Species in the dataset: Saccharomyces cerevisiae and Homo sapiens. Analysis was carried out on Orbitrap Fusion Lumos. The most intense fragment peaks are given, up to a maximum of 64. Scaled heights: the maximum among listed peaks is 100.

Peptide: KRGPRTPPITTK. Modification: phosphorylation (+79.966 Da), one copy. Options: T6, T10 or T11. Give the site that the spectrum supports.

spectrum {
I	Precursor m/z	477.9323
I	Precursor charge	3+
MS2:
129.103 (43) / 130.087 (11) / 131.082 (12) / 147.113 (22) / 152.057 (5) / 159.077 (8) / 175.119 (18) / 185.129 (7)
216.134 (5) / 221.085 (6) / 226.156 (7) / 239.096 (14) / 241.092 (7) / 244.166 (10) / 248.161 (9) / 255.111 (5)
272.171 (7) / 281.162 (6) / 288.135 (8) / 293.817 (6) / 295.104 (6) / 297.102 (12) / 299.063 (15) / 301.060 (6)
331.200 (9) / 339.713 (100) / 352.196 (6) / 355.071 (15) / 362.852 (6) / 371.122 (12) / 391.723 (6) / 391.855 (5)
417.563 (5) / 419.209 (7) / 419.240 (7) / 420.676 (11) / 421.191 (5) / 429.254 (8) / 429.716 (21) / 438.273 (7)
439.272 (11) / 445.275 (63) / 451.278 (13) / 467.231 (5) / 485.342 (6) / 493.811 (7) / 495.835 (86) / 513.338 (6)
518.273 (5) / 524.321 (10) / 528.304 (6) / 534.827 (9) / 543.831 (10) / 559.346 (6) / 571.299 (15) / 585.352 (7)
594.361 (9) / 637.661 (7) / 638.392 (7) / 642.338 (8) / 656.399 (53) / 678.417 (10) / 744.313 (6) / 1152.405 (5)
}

ion(s): y5+ at 559.346 and y6+ at 656.399 | fits: T6 | does not fit: T10. The modification must be on T6, not on T11, to fit y2+ at 248.161, y5+ at 559.346 and y6+ at 656.399. Assigned site T6: KRGPRT[+79.9663]PPITTK.

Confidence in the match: 99%
Marked peaks:
m/z 147.11: y1+ +K
m/z 248.16: y2+ +T
m/z 559.35: y5+ +PIT
m/z 656.40: y6+ +P
m/z 419.21: y7++ +T[+79.9663]
m/z 129.10: y1-H2O+
m/z 130.09: y1-NH3+
m/z 331.20: y3-H2O+
m/z 638.39: y6-H2O+
m/z 678.42: b6-H3PO4+
m/z 339.71: b6-H3PO4++
m/z 543.83: b10-H3PO4++
m/z 594.36: b11-H3PO4++
m/z 445.28: p-H3PO4+++